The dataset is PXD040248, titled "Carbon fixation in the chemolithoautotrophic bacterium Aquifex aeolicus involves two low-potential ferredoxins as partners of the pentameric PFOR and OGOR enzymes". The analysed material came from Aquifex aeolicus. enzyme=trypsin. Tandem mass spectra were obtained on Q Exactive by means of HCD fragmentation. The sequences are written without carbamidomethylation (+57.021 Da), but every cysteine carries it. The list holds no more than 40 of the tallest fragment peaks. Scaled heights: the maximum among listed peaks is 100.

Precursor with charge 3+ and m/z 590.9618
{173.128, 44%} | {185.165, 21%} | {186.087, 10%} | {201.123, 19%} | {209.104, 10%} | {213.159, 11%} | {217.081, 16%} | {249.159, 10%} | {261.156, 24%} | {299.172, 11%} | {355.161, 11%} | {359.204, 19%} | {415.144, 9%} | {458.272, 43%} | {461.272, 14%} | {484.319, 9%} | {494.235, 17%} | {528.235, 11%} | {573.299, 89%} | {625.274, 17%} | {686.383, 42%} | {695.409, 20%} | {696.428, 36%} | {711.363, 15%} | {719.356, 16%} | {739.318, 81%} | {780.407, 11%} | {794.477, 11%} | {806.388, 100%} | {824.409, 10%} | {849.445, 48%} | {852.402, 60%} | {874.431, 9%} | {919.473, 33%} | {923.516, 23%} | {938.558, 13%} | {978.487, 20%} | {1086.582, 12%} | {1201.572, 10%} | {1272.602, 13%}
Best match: AHGVEMNLLSEESINK
Confidence: 99%
Formula: C74H123N21O27S
Precursor error: +1.0 ppm
Bond coverage: 9 of 15
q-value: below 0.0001
From protein: 3-oxoacyl-[acyl-carrier-protein] reductase FabG (fabG, O67610)
Position in protein: 59-74
Species: Aquifex aeolicus
Observed mass: 1769.864 Da
Order not shown by the fragments: A1-H2, G3-E5, S13-I14, N15-K16
Annotated peaks: 173.128 (int(LS-CO)), 201.123 (int(LS)), 209.104 (b2), 217.081 (int(SE)), 261.156 (y2), 461.272 (y4), 494.235 (b5), 625.274 (b6), 719.356 (y6), 739.318 (b7), 806.388 (y7), 824.409 (a8), 852.402 (b8), 919.473 (y8)
Looks chimeric with: LVKPEQVEYIDVSPR/3 at m/z 591.32, with 213.159 (b2), 359.204 (y3), 458.272 (y4), 573.299 (y5), 686.383 (y6), 695.409 (b6), 794.477 (b7), 849.445 (y7), 923.516 (b8), 978.487 (y8), 1086.582 (b9)